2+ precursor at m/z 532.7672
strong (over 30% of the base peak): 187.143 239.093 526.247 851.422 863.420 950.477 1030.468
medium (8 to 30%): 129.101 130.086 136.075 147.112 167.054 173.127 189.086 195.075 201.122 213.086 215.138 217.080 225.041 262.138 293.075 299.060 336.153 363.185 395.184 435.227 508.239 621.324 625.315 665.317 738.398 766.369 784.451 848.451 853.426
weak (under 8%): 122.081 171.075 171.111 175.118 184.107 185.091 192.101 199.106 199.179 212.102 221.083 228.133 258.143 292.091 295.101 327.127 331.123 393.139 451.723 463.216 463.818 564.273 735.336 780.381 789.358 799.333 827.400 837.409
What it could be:
1) NPDLVYTDK [firm, 99%]
Formula: C47H73N11O17; Monoisotopic mass: 1063.5186 Da; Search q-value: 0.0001; Precursor neutral mass: 1063.520 Da
Annotated peaks:
147.112 y1
262.138 y2
363.185 y3
526.247 y4
625.315 y5
738.398 y6
853.426 y7
950.477 y8
212.102 b2
327.127 b3
129.101 y1-H2O
130.086 y1-NH3
508.239 y4-H2O
195.075 b2-NH3
184.107 a2
136.075 Imm-Y

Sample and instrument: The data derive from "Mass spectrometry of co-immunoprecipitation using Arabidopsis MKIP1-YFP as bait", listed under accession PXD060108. Species: Arabidopsis thaliana. Experimental condition: strain: Col-0; extract: anti-YFP co-immunoprecipitate. The peptides result from digestion with trypsin. Data acquired on Q Exactive. These are deconvoluted peaks, so an ion of higher charge, the precursor included, can appear at its 1+ m/z.